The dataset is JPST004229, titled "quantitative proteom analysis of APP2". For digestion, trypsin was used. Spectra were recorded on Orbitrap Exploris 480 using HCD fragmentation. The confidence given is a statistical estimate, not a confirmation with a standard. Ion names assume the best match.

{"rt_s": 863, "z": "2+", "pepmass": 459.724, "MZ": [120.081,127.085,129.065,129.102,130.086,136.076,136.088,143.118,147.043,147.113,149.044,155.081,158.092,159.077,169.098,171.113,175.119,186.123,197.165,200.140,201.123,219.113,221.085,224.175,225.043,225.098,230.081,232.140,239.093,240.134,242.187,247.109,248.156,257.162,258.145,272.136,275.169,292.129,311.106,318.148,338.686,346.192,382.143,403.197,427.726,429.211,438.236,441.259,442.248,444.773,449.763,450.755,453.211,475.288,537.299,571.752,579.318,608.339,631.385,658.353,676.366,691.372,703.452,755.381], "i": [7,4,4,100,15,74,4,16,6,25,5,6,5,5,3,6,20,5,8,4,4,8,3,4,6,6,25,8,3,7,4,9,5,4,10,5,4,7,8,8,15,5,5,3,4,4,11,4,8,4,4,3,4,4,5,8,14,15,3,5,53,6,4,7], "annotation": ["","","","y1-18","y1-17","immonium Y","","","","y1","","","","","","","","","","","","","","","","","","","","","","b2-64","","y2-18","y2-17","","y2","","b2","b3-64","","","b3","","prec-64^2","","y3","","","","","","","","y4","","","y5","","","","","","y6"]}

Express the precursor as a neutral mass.
It comes to 917.433 Da, via (m/z − 1.00728) × 2.

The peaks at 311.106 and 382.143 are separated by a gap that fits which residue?
A gap of 71.037 fits alanine (A), residue mass 71.037.

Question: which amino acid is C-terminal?
K (lysine).

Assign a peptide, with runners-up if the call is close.
YM[Oxidation]AVYQK
Reliability: firm

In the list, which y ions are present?
y1, y2, y3, y4, y5 and y6.

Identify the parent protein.
Uroporphyrinogen decarboxylase 1, chloroplastic (HEME1, Q93ZB6), residues 85 to 91 (not unique: other genes encoding it, 2).

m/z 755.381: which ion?
m/z 755.381 is due to y6, that is, the last 6 residues (MAVYQK), charge 1+.

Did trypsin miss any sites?
Missed cleavages: none.